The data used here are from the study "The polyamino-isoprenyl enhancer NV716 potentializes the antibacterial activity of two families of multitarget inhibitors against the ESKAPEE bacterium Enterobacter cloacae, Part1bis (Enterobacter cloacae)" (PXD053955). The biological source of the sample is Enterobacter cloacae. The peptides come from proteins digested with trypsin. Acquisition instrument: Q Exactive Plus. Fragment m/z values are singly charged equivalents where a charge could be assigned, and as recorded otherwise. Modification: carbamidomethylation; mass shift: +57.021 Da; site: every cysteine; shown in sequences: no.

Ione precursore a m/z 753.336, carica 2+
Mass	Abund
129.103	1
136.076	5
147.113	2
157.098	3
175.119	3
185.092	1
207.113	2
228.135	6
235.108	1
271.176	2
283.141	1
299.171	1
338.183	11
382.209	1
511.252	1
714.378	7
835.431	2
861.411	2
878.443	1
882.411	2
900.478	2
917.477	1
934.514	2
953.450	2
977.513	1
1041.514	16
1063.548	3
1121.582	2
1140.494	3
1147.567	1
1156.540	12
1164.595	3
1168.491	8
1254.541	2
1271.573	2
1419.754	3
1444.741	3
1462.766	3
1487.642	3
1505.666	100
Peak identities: immonium Y at 136.08 | y1 at 175.12 | a2 at 207.11 | b2 at 235.11 | y2 at 338.18 | y6-17 at 882.41 | y7-17 at 953.45 | y8 at 1041.51 | a10 at 1140.49 | y9 at 1156.54 | b10 at 1168.49 | y10-17 at 1254.54 | y10 at 1271.57 | p at 1505.67
Leading candidate: YADDAAFREEYR 90%
Chemical formula: C66H92N18O23; Calculated monoisotopic mass: 1504.6583 Da; Explained intensity: 73%; Bonds covered: 5 of 11; Protein match: Alpha-1,4 glucan phosphorylase (malP, A0A7H8UC67); Order taken from the database: Y1-A2, A5-E10